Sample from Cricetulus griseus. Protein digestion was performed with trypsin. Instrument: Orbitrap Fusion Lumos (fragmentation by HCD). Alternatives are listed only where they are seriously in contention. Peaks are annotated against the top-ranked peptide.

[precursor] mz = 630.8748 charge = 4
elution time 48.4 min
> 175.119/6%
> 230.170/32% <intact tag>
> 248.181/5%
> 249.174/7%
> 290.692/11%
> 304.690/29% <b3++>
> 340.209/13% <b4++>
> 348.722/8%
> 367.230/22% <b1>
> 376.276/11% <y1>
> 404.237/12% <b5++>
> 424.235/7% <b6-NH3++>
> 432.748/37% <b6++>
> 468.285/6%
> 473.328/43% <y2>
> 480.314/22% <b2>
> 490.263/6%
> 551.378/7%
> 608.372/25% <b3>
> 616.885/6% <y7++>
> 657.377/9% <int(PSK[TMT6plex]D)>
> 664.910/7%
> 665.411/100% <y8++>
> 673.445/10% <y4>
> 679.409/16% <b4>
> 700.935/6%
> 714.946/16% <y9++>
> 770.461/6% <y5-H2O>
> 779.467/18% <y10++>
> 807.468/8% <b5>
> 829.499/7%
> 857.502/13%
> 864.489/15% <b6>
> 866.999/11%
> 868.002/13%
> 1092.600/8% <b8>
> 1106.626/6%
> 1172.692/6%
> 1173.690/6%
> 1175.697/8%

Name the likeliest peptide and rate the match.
{"[TMT6plex]-HLQAQGVEVPSK[TMT6plex]DSLPK[TMT6plex]": "near certain, 99%"}